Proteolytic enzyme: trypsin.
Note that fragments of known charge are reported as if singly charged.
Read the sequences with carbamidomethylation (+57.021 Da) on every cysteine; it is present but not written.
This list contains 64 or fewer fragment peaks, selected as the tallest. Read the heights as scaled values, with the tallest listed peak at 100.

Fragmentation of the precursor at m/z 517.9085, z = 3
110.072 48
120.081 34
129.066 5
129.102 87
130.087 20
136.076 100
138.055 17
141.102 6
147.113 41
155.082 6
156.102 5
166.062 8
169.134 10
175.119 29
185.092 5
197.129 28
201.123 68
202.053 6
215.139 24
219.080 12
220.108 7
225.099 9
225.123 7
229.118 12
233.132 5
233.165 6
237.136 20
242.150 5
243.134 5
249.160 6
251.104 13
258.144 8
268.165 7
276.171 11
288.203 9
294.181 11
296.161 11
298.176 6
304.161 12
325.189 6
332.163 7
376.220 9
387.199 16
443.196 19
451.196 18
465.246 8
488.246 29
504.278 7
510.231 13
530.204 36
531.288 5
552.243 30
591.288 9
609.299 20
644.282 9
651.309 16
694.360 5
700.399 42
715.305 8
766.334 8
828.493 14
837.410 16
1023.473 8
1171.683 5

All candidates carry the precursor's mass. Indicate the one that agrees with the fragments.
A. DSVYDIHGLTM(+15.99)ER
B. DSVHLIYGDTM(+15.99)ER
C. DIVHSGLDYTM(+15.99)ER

The answer is C.

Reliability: secure, 99%
Marked peaks:
175.119 → y1
304.161 → y2
451.196 → y3
552.243 → y4
715.305 → y5
229.118 → b2
465.246 → b4
609.299 → b6
837.410 → b8
387.199 → y3-64
488.246 → y4-64
651.309 → y5-64
766.334 → y6-64
1023.473 → y9-64
591.288 → b6-18
201.123 → a2
258.144 → internal SGL
110.072 → imm H
136.076 → imm Y